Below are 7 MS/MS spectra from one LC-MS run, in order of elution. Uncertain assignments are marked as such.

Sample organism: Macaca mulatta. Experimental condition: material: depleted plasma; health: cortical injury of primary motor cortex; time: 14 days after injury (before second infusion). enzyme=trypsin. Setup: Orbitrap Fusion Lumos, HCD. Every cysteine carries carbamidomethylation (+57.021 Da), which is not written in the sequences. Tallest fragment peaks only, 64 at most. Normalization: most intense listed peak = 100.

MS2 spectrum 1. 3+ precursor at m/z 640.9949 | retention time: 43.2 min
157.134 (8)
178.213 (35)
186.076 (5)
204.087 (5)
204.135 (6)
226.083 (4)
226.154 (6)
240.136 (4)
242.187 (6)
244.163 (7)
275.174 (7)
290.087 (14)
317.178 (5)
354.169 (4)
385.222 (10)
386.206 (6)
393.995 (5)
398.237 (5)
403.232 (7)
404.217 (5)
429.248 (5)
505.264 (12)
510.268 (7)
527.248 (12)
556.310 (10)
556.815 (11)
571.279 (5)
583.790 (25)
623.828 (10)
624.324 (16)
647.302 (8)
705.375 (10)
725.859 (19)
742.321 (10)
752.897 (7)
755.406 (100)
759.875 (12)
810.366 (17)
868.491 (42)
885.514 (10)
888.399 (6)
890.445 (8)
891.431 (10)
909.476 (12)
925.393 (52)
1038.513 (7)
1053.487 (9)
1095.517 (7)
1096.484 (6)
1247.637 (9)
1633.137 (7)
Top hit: ALAREVDLKDYEDQQK (90%)
Modifications: none | Molecular formula: C82H133N23O30 | Share of listed intensity explained: 54% | Residues whose order the peaks leave open: A1-D7, E12-D13, Q15-K16
Ion assignments: 755.41 (b7), 925.39 (y7), 868.49 (b8), 583.79 (y9 2+), 810.37 (y6), 759.88 (b13 2+), 527.25 (y8 2+), 556.82 (b10 2+ 13C), 556.31 (b10 2+), 385.22 (y3-H2O), 1053.49 (y8), 647.30 (y5), 157.13 (a2), 275.17 (y2), 403.23 (y3), 386.21 (y3-NH3), 242.19 (LK internal)

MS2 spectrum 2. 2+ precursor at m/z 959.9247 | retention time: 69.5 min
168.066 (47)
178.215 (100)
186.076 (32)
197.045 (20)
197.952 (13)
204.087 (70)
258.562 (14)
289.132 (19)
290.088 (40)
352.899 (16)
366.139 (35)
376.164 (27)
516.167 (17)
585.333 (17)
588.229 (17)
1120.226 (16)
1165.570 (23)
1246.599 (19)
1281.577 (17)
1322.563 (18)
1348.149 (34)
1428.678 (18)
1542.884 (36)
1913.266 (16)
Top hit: unassigned

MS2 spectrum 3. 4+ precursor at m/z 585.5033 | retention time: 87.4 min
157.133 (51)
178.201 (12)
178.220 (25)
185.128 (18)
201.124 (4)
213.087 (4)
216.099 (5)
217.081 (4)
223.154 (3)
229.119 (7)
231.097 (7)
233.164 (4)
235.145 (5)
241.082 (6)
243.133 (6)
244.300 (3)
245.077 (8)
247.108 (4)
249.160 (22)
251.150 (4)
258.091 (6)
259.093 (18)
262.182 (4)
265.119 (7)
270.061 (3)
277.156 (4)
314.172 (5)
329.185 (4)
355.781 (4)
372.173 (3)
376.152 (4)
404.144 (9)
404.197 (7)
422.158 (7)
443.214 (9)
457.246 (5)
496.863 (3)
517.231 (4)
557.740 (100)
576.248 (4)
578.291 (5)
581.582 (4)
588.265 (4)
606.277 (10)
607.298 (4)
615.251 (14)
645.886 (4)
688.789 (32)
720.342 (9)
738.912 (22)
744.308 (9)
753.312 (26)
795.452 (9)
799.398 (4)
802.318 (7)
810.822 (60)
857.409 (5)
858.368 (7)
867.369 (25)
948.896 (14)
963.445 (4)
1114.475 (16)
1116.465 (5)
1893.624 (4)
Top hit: ALEEYLDEFDPCHCRPCK (99%)
Modifications: only the fixed ones | Molecular formula: C99H147N27O33S3 | Share of listed intensity explained: 74% | From protein: Complement component C7 (C7, A0A1D5Q0A8) | Position in protein: 456-473 | Residues whose order the peaks leave open: A1-L2, P11-R15, P16-K18
Ion assignments: 557.74 (y8 2+), 810.82 (y12 2+), 157.13 (a2), 688.79 (y10 2+), 753.31 (y11 2+), 867.37 (y13 2+), 249.16 (YL-CO internal), 185.13 (b2), 259.09 (EE internal), 1114.48 (y8), 948.90 (y14 2+), 615.25 (y9 2+), 606.28 (b5), 404.14 (EEY-H2O internal), 744.31 (y11-H2O 2+), 443.21 (b4), 245.08 (DE internal), 231.10 (EE-CO internal), 802.32 (y12-NH3 2+), 229.12 (LD internal), 422.16 (EEY internal), 404.20 (y3), 858.37 (y13-H2O 2+), 241.08 (EE-H2O internal), 258.09 (PC internal), 243.13 (LE internal), 314.17 (b3), 963.45 (b8), 201.12 (LD-CO internal), 588.27 (b5-H2O), 217.08 (DE-CO internal), 277.16 (YL internal), 213.09 (DP internal)

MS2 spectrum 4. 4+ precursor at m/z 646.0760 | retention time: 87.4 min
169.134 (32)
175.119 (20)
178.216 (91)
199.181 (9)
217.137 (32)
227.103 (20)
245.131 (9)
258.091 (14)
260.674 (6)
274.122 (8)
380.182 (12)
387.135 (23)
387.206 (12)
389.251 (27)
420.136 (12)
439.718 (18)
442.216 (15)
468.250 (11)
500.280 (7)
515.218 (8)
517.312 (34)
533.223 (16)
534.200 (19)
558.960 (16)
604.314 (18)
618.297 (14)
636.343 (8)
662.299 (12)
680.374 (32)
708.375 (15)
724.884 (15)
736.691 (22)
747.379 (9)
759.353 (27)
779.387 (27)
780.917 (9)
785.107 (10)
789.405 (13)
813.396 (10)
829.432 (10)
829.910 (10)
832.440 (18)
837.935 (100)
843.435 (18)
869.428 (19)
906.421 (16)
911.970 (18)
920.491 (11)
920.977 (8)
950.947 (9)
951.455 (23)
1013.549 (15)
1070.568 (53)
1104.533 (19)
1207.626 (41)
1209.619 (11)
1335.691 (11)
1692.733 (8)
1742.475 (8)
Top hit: unassigned

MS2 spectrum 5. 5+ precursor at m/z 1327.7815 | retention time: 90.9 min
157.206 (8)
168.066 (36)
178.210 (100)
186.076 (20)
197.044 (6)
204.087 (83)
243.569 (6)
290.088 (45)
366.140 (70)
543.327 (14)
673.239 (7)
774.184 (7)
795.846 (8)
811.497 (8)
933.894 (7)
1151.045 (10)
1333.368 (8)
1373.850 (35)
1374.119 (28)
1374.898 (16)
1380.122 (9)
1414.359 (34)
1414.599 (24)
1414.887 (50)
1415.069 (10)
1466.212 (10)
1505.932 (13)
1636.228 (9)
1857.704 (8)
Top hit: unassigned

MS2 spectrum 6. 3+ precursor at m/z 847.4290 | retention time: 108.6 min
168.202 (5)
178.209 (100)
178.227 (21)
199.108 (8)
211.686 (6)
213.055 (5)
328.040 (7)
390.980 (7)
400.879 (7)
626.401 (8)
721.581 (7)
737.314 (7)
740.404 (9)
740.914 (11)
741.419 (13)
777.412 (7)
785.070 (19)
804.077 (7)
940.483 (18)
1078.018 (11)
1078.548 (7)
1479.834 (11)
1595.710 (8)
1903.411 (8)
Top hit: no reliable match

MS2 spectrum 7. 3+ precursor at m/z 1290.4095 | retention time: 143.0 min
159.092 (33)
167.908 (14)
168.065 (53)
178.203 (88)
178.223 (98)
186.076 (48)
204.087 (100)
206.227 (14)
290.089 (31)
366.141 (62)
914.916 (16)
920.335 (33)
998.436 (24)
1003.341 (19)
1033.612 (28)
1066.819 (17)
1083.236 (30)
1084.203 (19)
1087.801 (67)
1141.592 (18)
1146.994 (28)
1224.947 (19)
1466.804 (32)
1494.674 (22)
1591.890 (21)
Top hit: not identified